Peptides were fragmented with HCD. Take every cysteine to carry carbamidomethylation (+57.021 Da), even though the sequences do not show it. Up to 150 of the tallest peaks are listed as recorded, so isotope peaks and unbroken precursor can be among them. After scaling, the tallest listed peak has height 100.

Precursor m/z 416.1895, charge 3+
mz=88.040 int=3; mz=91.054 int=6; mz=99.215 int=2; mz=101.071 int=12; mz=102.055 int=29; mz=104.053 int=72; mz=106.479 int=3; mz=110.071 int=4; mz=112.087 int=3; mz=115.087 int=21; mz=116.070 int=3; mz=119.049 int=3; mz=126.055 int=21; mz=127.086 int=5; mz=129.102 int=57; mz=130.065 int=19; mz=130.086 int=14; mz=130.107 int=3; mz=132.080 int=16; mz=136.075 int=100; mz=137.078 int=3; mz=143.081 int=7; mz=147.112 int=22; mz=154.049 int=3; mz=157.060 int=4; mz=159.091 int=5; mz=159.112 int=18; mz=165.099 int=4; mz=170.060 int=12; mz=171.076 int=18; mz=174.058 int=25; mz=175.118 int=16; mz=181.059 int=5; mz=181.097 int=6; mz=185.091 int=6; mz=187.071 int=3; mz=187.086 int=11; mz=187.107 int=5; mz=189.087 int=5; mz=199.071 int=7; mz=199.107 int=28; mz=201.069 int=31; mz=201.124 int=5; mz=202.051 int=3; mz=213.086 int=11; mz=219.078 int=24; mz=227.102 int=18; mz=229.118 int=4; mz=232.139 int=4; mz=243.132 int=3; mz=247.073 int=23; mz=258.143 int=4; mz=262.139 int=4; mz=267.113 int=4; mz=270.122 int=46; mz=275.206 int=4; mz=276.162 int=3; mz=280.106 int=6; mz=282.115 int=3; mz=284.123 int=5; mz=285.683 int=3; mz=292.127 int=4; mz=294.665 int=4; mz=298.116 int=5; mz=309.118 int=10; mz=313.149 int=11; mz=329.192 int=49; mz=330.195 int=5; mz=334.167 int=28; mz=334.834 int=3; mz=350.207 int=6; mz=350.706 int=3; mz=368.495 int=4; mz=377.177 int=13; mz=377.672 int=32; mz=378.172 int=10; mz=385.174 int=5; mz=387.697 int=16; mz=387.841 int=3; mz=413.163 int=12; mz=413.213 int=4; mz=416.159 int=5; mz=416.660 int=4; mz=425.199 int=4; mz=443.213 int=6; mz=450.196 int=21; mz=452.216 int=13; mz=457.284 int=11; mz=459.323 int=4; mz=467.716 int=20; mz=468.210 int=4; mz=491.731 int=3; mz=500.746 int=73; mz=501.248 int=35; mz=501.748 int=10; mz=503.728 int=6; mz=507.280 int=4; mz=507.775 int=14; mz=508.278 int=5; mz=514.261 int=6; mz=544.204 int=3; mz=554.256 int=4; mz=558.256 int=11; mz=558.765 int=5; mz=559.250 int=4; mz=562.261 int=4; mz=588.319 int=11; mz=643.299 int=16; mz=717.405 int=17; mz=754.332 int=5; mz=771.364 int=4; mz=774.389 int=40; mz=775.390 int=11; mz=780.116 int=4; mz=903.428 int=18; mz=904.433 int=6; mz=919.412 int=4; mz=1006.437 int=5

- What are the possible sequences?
  MDPEGEMKPGR (confidence 0.99)

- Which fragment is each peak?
  175.118 [y1] | 232.139 [y2] | 329.192 [y3] | 165.099 [y3(2+)] | 457.284 [y4] | 588.319 [y5] | 294.665 [y5(2+)] | 774.389 [y7] | 387.697 [y7(2+)] | 903.428 [y8] | 452.216 [y8(2+)] | 500.746 [y9(2+)] | 334.167 [y9(3+)] | 558.256 [y10(2+)] | 247.073 [b2] | 443.213 [y8-H2O(2+)] | 491.731 [y9-H2O(2+)] | 219.078 [a2] | 284.123 [internal PEG] | 413.163 [internal PEGE] | 544.204 [internal PEGEM] | 88.040 [D immonium] | 102.055 [E immonium] | 104.053 [M immonium] | 112.087 [R-NH3 immonium] | 330.195 [y3 isotope] | 501.248 [y9(2+) isotope] | 501.748 [y9(2+) 2nd isotope] | 775.390 [y7 isotope] | 904.433 [y8 isotope]